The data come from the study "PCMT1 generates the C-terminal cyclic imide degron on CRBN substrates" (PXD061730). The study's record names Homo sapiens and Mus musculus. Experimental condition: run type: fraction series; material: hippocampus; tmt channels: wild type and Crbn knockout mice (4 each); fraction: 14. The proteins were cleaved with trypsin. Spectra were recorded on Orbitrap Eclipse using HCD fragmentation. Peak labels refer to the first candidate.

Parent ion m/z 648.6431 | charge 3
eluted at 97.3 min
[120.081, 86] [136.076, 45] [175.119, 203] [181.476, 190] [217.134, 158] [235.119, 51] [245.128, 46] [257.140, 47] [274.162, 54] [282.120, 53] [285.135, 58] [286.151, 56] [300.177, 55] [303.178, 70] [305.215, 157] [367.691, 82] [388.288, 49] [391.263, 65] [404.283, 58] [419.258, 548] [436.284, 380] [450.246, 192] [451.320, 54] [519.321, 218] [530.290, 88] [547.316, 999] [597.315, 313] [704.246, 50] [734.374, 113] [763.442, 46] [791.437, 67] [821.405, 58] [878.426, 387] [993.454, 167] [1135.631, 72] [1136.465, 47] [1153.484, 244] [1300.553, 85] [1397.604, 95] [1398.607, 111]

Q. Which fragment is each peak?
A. imm(F) (120.081), y1 (175.119), int. PF-CO (217.134), int. PF (245.128), int. HF-CO (257.140), int. GSH (282.120), int. HF (285.135), y2-NH3 (286.151), y2 (303.178), tag ion (305.215), y5^2 (367.691), a1 (391.263), b1 (419.258), y3 (450.246), a2 (519.321), b2-NH3 (530.290), b2 (547.316), y4 (597.315), y5 (734.374), a4 (763.442), b4 (791.437), y6 (821.405), y7 (878.426), y8 (993.454), y9-NH3 (1136.465), y9 (1153.484), y10 (1300.553), y11 (1397.604), y11 isotope (1398.607)

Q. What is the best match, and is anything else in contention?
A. (tmtpro)-NQPFC(cam)DGSHFFQR (very strong)

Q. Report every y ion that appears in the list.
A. y1, y2, y3, y4, y5, y6, y7, y8, y9, y10 and y11.

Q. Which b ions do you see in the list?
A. b1, b2 and b4.